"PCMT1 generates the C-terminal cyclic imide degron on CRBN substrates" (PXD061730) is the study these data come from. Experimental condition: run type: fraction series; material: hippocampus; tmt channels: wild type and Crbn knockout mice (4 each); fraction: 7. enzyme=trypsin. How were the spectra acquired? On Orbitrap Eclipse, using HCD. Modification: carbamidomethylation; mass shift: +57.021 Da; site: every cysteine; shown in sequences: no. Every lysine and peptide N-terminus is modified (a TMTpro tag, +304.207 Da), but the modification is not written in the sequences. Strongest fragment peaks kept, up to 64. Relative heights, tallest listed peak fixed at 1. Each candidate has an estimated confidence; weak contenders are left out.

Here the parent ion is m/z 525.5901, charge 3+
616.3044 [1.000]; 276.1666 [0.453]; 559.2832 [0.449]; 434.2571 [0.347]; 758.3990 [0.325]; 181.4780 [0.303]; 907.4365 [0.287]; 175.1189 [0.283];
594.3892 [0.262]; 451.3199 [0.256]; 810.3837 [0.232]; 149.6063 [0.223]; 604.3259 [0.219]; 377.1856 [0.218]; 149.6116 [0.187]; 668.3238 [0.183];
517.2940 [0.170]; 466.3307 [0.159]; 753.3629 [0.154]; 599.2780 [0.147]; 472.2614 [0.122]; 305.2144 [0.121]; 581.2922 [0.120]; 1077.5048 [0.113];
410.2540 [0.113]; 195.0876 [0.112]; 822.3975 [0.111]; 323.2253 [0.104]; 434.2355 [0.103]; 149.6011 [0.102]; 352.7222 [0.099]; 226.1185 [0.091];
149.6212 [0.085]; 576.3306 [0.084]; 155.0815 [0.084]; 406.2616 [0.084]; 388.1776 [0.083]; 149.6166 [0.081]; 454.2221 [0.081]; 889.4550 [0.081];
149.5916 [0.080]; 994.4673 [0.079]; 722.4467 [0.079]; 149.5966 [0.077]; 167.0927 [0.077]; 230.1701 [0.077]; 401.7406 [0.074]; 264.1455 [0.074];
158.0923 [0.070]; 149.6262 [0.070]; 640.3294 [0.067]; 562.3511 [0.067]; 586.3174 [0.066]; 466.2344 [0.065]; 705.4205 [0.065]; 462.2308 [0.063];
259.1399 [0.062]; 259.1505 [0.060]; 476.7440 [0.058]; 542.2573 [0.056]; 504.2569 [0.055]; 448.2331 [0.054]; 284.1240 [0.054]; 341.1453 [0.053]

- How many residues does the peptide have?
  It contains 12 residues.

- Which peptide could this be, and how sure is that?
  1) EM[Oxidation]SPGHGPGETR (firm)

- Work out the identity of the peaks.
  616.30 → y6
276.17 → y2
559.28 → y5
434.26 → b1
758.40 → b5-CH4SO
907.44 → y9
175.12 → y1
810.38 → y8
604.33 → b3-CH4SO
377.19 → y7++
668.32 → b3
517.29 → b2-CH4SO
753.36 → y7
599.28 → y6-NH3
305.21 → tag ion
581.29 → b2
1077.50 → y11-CH4SO
195.09 → GH internal
822.40 → b5
155.08 → PG internal
406.26 → a1
454.22 → y9++
994.47 → y10
167.09 → GH-CO internal
158.09 → y1-NH3
640.33 → a3
462.23 → y4
259.14 → y2-NH3
542.26 → y5-NH3
504.26 → precursor-CH4SO+++
284.12 → PGE internal
341.15 → GPGE internal

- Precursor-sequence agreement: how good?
  Error in ppm: +0.3 (calculated m/z 525.5899).

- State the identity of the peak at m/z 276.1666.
  The peak at m/z 276.1666 belongs to y2, i.e. the last 2 residues (TR), charge 1+.

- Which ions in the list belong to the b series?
  b1, b2, b3 and b5.